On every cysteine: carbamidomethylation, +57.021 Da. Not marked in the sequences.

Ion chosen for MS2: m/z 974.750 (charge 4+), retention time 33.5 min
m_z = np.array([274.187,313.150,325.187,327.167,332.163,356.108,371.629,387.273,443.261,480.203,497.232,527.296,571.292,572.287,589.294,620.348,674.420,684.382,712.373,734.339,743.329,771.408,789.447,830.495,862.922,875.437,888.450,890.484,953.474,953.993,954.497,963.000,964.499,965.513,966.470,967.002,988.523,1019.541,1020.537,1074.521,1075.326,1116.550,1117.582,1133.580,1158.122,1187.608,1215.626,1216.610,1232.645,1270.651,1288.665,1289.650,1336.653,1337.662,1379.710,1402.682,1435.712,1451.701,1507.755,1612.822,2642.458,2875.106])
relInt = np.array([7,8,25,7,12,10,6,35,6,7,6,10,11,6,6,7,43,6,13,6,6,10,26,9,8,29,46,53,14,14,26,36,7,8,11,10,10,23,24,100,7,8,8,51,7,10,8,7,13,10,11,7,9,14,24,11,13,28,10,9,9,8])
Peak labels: 274.187 -> y2 +VR, 387.273 -> y3 +L, 674.420 -> y6 +STV, 789.447 -> y7 +D, 890.484 -> y8 +T, 1019.541 -> y9 +E, 1133.580 -> y10 +N, 1232.645 -> y11 +V, 1379.710 -> y12 +F, 1507.755 -> y13 +Q, 967.002 -> y17(2+), 1435.712 -> b13, 1116.550 -> y10-NH3, 1215.626 -> y11-NH3, 1337.662 -> y24-NH3(2+), 988.523 -> b9-H2O, 1187.608 -> b11-H2O, 313.150 -> int(PTN), 1020.537 -> y9 iso1
Candidates:
1. HGRESKPLTAQQ(deam)TTKLDAPTNLQFVNETDSTVLVR | 40%
2. HGRESKPLTAQ(deam)QTTKLDAPTNLQFVNETDSTVLVR | 35%
3. HGRESKPLTAQQTTKLDAPTNLQFVNETDSTVLVR as its M+1 isotope | 10%
Taxon: Homo sapiens
Measured neutral mass: 3894.971 Da

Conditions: Sample origin: Homo sapiens. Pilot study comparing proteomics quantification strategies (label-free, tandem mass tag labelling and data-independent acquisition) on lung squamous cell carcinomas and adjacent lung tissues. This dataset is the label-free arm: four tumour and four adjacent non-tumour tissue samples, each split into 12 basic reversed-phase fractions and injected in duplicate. Sample conditions: material: lung tissue; clinical group: lung squamous cell carcinoma tumor; method: label-free LC-MS/MS, Q Exactive, basic reversed-phase fractionation; fraction: bRPLC fraction 09. Method used for fragmentation: HCD.